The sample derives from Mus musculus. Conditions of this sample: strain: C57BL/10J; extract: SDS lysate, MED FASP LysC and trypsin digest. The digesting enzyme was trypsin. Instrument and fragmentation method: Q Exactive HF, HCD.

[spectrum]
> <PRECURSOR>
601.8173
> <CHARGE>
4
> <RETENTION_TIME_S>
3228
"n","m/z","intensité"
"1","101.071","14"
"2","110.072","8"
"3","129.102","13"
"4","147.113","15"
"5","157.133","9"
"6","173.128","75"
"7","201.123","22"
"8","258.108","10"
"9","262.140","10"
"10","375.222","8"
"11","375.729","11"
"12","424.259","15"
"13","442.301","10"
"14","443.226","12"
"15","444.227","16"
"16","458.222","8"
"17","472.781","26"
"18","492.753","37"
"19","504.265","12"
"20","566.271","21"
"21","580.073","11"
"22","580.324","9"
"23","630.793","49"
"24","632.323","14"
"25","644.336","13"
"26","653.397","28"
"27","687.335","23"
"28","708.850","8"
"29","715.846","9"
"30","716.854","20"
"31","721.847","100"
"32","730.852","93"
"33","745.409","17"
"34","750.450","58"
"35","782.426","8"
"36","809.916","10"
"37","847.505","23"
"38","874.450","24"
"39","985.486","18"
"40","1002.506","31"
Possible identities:
- TGIRTDSREDEISPPPPNPVVK (0.99)
Modifications: none | Chemical formula: C103H170N30O36 | Source protein: cAMP-dependent protein kinase type I-alpha regulatory subunit (Prkar1a, Q9DBC7) | Location: 71-92 | Species: Mus musculus | Precursor neutral mass: 2403.240 Da | Residues whose order the peaks leave open: T1-D6, S7-D10, P17-N18
Marked peaks: 721.847 = b13-H2O++; 730.852 = b13++; 173.128 = y3++; 750.450 = y7+; 630.793 = b11++; 653.397 = y6+; 472.781 = y9++; 687.335 = b12++; 847.505 = y8+; 566.271 = b10++; 147.113 = y1+; 424.259 = y8++; 129.102 = y1-H2O+; 644.336 = b6+; 375.729 = y7++; 442.301 = y4+
Another precursor seems to contribute: SIQEIQELDK, 2+, precursor 601.82. Ions: 201.123 = b2+; 262.140 = y2+; 375.222 = y3+; 458.222 = b4+; 504.265 = y4+; 632.323 = y5+; 745.409 = y6+; 874.450 = y7+; 1002.506 = y8+